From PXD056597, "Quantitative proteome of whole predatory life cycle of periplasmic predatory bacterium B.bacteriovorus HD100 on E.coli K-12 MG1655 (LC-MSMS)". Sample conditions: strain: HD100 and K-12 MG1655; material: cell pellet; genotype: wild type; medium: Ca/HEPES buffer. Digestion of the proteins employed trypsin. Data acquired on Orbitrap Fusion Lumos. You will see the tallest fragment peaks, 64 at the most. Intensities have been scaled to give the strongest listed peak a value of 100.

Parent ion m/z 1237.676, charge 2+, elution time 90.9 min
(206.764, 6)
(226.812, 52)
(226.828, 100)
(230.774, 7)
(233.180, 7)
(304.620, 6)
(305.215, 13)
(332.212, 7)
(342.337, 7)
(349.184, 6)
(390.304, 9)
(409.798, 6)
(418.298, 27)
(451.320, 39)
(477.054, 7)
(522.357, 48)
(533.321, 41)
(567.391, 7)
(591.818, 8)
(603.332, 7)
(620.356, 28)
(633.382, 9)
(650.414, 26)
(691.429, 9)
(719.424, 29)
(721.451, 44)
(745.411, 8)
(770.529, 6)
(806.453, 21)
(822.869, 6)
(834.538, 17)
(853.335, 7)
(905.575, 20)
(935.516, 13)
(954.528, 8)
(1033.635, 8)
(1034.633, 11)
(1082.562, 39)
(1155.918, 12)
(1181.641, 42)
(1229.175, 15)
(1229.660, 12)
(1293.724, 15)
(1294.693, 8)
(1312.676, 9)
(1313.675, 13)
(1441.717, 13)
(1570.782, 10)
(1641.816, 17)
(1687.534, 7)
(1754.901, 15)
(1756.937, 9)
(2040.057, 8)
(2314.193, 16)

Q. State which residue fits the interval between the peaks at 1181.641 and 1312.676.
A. Between the peaks lies a gap of 131.035, matching methionine (M), for which the residue mass is 131.040.

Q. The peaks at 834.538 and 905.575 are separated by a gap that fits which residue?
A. Subtraction gives 71.037, which matches the residue mass of alanine (A) (71.037).

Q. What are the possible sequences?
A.
1. [TMTpro]-IDSVSFEVMEQALAQAK[TMTpro]	99%

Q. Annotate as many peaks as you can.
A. 522.357: y2; 721.451: y4; 1181.641: b8; 533.321: b2; 451.320: y1; 1082.562: b7; 719.424: b4; 620.356: b3; 418.298: b1; 650.414: y3; 806.453: b5; 905.575: y6; 834.538: y5; 1229.175: p-NH3++; 1293.724: y9; 1313.675: b9 isotope; 305.215: cleaved tag; 1441.717: b10; 935.516: b6-H2O; 390.304: a1; 633.382: y3-NH3; 691.429: a4; 1312.676: b9; 1033.635: y7

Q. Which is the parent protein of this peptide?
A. Polyribonucleotide nucleotidyltransferase (pnp, Q6MMS2), residues 514 to 530.

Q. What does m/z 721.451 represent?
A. The peak at m/z 721.451 is the ion y4, which here means the last 4 residues (AQAK), charge 1+.

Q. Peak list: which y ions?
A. y1, y2, y3, y4, y5, y6, y7 and y9.

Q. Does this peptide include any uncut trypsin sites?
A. None present.